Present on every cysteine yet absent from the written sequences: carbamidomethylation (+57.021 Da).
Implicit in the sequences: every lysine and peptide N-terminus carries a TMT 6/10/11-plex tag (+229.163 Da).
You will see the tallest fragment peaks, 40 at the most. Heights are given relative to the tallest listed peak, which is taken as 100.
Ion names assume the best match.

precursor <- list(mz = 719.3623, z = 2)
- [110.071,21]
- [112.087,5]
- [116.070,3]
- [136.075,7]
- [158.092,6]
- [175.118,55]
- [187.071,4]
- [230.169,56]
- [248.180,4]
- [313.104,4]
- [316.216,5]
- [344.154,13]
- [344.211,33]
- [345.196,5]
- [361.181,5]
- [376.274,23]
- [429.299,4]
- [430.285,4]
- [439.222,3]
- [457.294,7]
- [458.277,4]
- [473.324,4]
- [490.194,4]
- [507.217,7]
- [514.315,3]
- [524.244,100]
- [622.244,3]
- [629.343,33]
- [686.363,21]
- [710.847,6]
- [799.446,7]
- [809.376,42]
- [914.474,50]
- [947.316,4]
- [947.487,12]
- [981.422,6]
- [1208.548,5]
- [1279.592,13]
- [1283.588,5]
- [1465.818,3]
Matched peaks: {"175.118": "y1 +R", "361.181": "y3 +GQ[Deamidated]", "524.244": "y4 +Y", "809.376": "y7 +GID", "981.422": "y9 +GD", "344.211": "b1 +N", "457.294": "b2 +L", "514.315": "b3 +G", "629.343": "b4 +D", "686.363": "b5 +G", "799.446": "b6 +I", "914.474": "b7 +D", "158.092": "y1-17", "344.154": "y3-17", "507.217": "y4-17", "622.244": "y5-17", "316.216": "a1", "429.299": "a2", "710.847": "precursor-17(2+)", "187.071": "GQ[Deamidated] internal", "112.087": "Imm-R-17", "136.075": "Imm-Y", "230.169": "intact tag"}
Peptide matches: {"NLGDGIDYGQ[Deamidated]R": 0.98}
Mods: deamidation on Q10
Molecular formula: C58[13C]4H97N16[15N]O22
Calculated monoisotopic mass: 1436.7099 Da
Precursor error: +0.1 ppm
Explained intensity: 80%
Backbone bonds with an ion: 9 of 10
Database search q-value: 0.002
Protein match: Parkin-co-regulated gene product (PACRG, B1B601)
Residues: 255-265
Neutral mass: 1436.710 Da

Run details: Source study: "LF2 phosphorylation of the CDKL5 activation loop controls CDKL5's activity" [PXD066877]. Source species: Chlamydomonas reinhardtii. Conditions of this sample: method: TMT 6-plex, Q Exactive Plus. Enzymatic digestion was performed using trypsin. MS/MS fragmentation: HCD.